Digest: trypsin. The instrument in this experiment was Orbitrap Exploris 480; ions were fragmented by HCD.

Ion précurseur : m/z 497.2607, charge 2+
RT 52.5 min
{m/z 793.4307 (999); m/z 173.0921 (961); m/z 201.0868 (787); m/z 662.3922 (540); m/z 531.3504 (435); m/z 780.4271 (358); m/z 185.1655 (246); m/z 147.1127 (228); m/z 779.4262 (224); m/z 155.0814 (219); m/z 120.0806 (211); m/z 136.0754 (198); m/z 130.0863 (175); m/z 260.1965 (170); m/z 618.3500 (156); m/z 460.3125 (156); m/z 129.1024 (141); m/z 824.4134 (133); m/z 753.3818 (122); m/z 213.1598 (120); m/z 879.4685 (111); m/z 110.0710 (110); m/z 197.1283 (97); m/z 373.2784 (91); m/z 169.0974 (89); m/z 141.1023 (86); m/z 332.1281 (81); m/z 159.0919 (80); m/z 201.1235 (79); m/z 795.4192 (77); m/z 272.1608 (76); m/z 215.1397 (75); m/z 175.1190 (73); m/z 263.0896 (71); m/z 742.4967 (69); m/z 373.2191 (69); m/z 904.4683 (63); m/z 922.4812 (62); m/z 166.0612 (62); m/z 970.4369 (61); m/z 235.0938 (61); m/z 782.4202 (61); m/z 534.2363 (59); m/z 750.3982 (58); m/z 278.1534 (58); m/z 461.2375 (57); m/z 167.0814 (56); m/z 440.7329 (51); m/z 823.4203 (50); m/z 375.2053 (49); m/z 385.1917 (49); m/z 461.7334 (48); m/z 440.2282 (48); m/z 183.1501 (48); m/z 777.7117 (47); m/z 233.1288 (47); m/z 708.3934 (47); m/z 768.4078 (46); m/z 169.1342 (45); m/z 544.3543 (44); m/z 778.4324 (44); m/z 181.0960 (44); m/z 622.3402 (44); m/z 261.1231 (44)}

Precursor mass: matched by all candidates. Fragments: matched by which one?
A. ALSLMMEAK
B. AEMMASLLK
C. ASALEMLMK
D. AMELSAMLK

B, that is, AEMMASLLK.

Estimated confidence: near certain
Annotation: 129.10 y1-H2O, 130.09 y1-NH3, 147.11 y1, 173.09 a2, 201.09 b2, 201.12 SL internal, 235.09 MM-CO internal, 260.20 y2, 263.09 MM internal, 272.16 ASL internal, 332.13 b3, 373.28 y3, 460.31 y4, 531.35 y5, 662.39 y6, 793.43 y7, 904.47 y8-H2O, 922.48 y8